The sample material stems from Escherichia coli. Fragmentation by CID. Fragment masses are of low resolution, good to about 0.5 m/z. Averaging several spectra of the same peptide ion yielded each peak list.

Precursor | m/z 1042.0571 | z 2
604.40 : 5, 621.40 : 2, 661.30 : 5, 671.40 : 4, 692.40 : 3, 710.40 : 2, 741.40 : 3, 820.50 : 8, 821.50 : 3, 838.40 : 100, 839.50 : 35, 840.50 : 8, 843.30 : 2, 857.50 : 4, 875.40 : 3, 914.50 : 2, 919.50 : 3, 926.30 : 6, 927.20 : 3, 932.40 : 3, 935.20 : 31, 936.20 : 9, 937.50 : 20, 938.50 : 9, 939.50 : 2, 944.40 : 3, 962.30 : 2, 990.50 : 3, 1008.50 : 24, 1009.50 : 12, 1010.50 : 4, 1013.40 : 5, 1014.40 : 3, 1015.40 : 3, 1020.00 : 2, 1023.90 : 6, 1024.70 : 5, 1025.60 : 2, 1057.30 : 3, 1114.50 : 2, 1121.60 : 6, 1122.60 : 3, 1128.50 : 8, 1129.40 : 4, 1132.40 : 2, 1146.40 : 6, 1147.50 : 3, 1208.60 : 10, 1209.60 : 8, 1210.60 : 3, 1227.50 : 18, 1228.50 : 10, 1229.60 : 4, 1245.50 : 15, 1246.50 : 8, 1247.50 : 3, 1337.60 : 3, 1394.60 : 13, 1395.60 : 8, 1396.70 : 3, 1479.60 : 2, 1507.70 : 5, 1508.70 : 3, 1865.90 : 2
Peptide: LTPTYLGESIAVPHGTVEAK, probability 0.99
PTMs: none
Monoisotopic mass: 2082.0997 Da
Explained intensity: 80%
Bonds covered: 12 of 19
Species: Escherichia coli
Marked peaks: y6 = 604.40, a6 = 661.30, b6-H2O = 671.40, y7 = 741.40, y8-H2O = 820.50, y8-H2O isotope = 821.50, y8 = 838.40, y8 isotope = 839.50, b8-H2O = 857.50, b8 = 875.40, y9-H2O = 919.50, y18^2 = 935.20, y9 = 937.50, y9 isotope = 938.50, b9-H2O = 944.40, b9 = 962.30, y10-H2O = 990.50, y10 = 1008.50, y10 isotope = 1009.50, y11 = 1121.60, y11 isotope = 1122.60, b11-H2O = 1128.50, b11-H2O isotope = 1129.40, y12 = 1208.60, y12 isotope = 1209.60, b12-H2O = 1227.50, b12-H2O isotope = 1228.50, b12 = 1245.50, b12 isotope = 1246.50, y13 = 1337.60, y14 = 1394.60, y14 isotope = 1395.60, b14 = 1479.60, y15 = 1507.70, y15 isotope = 1508.70, b18 = 1865.90